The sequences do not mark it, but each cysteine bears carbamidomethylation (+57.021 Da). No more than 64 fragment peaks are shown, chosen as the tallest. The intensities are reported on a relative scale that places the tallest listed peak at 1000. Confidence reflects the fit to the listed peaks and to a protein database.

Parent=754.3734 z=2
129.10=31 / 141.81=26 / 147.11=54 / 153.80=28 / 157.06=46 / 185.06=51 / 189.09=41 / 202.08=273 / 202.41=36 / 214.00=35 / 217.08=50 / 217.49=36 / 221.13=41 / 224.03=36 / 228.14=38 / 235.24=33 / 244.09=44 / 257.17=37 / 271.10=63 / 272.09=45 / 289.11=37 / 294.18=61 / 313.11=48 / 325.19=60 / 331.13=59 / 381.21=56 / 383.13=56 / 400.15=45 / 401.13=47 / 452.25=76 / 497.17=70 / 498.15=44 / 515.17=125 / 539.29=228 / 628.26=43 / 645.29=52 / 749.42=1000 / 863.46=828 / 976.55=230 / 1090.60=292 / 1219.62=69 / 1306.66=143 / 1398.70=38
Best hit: SNSENINPLSASFK (99%)
Mass error: +0.5 ppm
Matched intensity: 88%
Bonds covered: 11 of 13
From protein: Cell division cycle protein 20 homolog (LOC113498018, A0A7E5VZI4)
Position in protein: 32-45
Fragment ions: 147.11 y1 +K | 294.18 y2 +F | 381.21 y3 +S | 452.25 y4 +A | 539.29 y5 +S | 749.42 y7 +PL | 863.46 y8 +N | 976.55 y9 +I | 1090.60 y10 +N | 1219.62 y11 +E | 1306.66 y12 +S | 202.08 b2 +SN | 289.11 b3 +S | 645.29 b6 +ENI | 129.10 y1-H2O | 185.06 b2-NH3 | 271.10 b3-H2O | 272.09 b3-NH3 | 400.15 b4-H2O | 401.13 b4-NH3 | 515.17 b5-NH3 | 628.26 b6-NH3 | 189.09 int SE-CO | 217.08 int SE | 228.14 int NI | 244.09 int EN | 313.11 int NSE-H2O | 325.19 int INP | 331.13 int NSE

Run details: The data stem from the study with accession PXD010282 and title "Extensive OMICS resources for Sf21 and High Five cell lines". The study covers Spodoptera frugiperda and Trichoplusia ni. Conditions of this sample: strain: High Five; material: cells; extract: tryptic peptides, high pH reversed-phase prefractionated; method: MaxQuant Andromeda peak list, HCD FTMS. Protease used: trypsin. Fragment m/z values are singly charged equivalents where a charge could be assigned, and as recorded otherwise.